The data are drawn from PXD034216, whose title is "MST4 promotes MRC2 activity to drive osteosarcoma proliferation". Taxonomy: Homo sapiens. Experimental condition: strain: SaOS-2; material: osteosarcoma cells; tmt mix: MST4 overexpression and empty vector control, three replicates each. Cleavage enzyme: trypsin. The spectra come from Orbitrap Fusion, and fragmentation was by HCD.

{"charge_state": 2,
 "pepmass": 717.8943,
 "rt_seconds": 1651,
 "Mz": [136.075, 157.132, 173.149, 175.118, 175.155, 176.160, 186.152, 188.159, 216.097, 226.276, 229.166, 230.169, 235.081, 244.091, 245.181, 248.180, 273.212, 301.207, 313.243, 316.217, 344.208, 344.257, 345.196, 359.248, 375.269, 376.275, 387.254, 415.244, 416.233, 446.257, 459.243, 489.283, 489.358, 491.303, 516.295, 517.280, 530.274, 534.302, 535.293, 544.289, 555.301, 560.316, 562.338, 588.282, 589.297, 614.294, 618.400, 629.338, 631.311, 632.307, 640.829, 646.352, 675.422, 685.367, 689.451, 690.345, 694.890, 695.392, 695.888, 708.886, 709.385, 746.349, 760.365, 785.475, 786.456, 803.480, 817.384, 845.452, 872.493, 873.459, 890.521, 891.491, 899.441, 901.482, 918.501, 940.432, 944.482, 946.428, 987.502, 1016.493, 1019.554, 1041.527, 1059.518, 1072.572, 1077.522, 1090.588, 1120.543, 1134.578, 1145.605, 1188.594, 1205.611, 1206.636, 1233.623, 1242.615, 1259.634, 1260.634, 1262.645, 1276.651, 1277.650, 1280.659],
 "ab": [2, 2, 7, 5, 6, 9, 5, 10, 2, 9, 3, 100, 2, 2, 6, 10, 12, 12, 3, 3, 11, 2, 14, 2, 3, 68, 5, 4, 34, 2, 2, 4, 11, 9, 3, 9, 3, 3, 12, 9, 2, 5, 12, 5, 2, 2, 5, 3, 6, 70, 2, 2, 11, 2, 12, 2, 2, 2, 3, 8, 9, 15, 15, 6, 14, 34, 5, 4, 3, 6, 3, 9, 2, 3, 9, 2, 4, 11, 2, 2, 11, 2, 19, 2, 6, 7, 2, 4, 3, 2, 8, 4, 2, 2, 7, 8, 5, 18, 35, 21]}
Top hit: (tmt)-DAFMDHLK(tmt) 95%
Mods: a TMT 6/10/11-plex tag on the N-terminus and a TMT 6/10/11-plex tag on K8; Elemental formula: C59[13C]8H105N13[15N]2O17S; Theoretical neutral mass: 1433.7743 Da; Error: -0.2 ppm; Share of listed intensity explained: 33%; Source protein: SRC kinase signaling inhibitor 1 (SRCIN1, Q9C0H9); Position in protein: 81-88; Organism: Homo sapiens; Neutral mass: 1433.774 Da
Ions assigned: 230.169 is whole tag; 345.196 is b1; 359.248 is y1-NH3; 376.275 is y1; 416.233 is b2; 489.358 is y2; 708.886 is prec-H2O++; 709.385 is prec-NH3++; 872.493 is y5; 946.428 is b6; 1019.554 is y6; 1059.518 is b7; 1072.572 is y7-H2O; 1090.588 is y7